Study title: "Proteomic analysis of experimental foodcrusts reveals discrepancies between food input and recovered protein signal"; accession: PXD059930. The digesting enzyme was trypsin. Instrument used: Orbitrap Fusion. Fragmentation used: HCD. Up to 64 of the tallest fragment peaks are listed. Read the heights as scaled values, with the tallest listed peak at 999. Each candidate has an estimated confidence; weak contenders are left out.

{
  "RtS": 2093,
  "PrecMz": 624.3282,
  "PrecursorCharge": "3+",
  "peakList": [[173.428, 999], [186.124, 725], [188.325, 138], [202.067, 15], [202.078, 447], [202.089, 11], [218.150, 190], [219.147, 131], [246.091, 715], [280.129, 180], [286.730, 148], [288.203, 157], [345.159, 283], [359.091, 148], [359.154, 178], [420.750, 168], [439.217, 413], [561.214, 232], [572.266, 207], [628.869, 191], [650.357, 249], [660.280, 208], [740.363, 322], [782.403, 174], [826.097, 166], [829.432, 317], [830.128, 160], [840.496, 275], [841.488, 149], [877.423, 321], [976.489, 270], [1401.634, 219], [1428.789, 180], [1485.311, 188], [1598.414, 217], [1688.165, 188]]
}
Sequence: NVKDDPLLVHYMEVAK (probable)
PTMs: none; Elemental formula: C84H135N21O25S; Explained intensity: 39%; Bonds covered: 7 of 15; From protein: Nebulin isoform X1 (LOC100194727, A0ABM3DPL0); Residues whose order the peaks leave open: N1-V2, K3-D5, P6-L7, Y11-V14, A15-K16
Ions assigned: a2 186.12 | y7(2+) 439.22 | y6 740.36 | y7 877.42 | y14(2+) 829.43 | y8 976.49 | y11(2+) 650.36 | internal-HYME 561.21 | b5 572.27 | y2 218.15 | internal-KDD 359.15 | b7 782.40